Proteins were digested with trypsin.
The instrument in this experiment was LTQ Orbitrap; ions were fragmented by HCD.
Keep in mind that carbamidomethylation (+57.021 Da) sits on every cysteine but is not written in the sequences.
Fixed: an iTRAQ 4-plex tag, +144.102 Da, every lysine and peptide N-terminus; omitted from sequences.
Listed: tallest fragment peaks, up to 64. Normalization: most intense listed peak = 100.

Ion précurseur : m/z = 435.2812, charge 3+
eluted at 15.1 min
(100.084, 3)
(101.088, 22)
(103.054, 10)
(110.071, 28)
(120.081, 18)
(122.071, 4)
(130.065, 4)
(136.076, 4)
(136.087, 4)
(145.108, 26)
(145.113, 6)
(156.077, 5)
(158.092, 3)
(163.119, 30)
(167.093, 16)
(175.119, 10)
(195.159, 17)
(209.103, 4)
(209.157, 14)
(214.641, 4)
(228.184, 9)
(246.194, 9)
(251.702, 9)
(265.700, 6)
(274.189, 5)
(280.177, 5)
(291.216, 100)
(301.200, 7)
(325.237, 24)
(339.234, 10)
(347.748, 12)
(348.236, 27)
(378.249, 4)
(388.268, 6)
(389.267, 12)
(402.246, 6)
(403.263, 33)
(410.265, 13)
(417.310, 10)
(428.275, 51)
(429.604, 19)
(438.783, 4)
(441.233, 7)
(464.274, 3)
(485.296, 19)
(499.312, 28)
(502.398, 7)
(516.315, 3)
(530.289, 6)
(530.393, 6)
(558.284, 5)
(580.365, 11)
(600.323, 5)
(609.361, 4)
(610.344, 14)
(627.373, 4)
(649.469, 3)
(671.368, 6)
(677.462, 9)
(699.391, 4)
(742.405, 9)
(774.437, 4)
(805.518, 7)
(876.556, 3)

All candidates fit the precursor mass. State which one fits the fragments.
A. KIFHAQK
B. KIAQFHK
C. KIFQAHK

C, namely KIFQAHK.

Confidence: 0.99
Peak labels: 291.216: y1, 428.275: y2, 214.641: y2(2+), 499.312: y3, 627.373: y4, 774.437: y5, 417.310: b1, 209.157: b1(2+), 530.393: b2, 265.700: b2(2+), 677.462: b3, 339.234: b3(2+), 805.518: b4, 403.263: b4(2+), 876.556: b5, 438.783: b5(2+), 274.189: y1-NH3, 410.265: y2-H2O, 609.361: y4-H2O, 610.344: y4-NH3, 502.398: a2, 649.469: a3, 429.604: prec-NH3(3+), 209.103: int. AH, 110.071: immonium H, 120.081: immonium F, 145.108: whole tag